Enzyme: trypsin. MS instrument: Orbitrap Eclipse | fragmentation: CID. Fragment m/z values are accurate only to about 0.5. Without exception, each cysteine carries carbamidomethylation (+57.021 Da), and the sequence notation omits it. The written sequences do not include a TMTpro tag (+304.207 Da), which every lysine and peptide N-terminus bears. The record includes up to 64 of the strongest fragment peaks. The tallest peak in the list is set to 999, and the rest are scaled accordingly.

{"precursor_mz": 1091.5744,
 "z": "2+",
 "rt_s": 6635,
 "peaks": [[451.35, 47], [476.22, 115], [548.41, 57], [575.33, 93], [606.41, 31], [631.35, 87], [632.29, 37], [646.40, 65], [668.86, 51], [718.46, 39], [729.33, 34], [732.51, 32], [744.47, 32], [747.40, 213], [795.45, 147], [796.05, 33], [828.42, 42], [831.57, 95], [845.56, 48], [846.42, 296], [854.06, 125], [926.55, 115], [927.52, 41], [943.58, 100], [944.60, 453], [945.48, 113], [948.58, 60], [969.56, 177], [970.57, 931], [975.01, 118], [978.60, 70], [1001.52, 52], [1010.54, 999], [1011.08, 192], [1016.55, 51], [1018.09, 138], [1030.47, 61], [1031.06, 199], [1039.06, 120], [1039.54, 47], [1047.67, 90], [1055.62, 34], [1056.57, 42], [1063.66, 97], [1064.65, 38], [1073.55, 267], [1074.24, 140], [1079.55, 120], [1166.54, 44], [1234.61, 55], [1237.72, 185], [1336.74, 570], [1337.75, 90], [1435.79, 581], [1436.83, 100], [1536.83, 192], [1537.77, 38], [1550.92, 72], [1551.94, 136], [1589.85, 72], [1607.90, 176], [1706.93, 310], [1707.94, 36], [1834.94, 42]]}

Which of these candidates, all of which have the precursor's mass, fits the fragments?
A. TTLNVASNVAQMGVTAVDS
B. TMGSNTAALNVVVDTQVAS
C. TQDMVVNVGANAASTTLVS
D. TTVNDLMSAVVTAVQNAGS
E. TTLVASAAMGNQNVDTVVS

D, peptide TTVNDLMSAVVTAVQNAGS.

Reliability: confident
Assignments:
- 476.22: y(5)
- 575.33: y(6)
- 606.41: b(3)
- 646.40: y(7)
- 729.33: y(8)-18
- 747.40: y(8)
- 828.42: y(9)-18
- 846.42: y(9)
- 945.48: y(10)
- 948.58: b(6)
- 1016.55: y(11)
- 1079.55: b(7)
- 1166.54: b(8)
- 1234.61: y(13)
- 1237.72: b(9)
- 1336.74: b(10)
- 1337.75: b(10) iso1
- 1435.79: b(11)
- 1436.83: b(11) iso1
- 1536.83: b(12)
- 1537.77: b(12) iso1
- 1589.85: b(13)-18
- 1607.90: b(13)
- 1706.93: b(14)
- 1707.94: b(14) iso1
- 1834.94: b(15)